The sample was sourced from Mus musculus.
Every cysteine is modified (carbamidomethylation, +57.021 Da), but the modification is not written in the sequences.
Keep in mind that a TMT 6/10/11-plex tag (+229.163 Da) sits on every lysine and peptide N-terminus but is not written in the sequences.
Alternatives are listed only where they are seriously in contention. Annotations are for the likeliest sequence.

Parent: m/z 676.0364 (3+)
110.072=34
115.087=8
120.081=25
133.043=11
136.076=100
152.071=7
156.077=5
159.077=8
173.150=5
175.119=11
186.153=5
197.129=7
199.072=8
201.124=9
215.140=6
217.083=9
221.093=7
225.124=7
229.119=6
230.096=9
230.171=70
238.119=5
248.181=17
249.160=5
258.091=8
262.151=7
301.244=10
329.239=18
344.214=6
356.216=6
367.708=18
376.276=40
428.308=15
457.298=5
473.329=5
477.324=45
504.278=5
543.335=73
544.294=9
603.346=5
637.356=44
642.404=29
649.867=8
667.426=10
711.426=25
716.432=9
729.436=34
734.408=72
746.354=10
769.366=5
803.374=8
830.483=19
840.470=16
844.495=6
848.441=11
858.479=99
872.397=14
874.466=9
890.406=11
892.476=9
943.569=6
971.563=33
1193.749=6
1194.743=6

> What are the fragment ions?
  376.276 y1 +K
  477.324 y2 +T
  637.356 y3 +C
  734.408 y4 +P
  367.708 y4++
  892.476 y6 +GT
  329.239 b1 +V
  428.308 b2 +V
  543.335 b3 +N[Deamidated]
  642.404 b4 +V
  729.436 b5 +S
  858.479 b6 +E
  971.563 b7 +L
  874.466 y6-H2O
  711.426 b5-H2O
  840.470 b6-H2O
  301.244 a1
  830.483 a6
  943.569 a7
  159.077 internal-GT
  199.072 internal-SE-H2O
  217.083 internal-SE
  221.093 internal-YG
  230.096 internal-PC-CO
  258.091 internal-PC
  133.043 immonium C(cam)
  136.076 immonium Y
  230.171 cleaved tag

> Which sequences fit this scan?
VVN[Deamidated]VSELYGTPCTK
Chance of being right: 0.99
Not ruled out: n/a

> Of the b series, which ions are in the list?
b1, b2, b3, b4, b5, b6 and b7.

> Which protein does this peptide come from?
Ectonucleoside triphosphate diphosphohydrolase 1 (Entpd1, P55772), residues 289 to 302.

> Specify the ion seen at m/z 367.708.
What appears at m/z 367.708 is y4++, namely the last 4 residues (PCTK), charge 2+.

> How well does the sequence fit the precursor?
The calculated m/z equals 676.0359; accordingly, the error equals +0.8 ppm.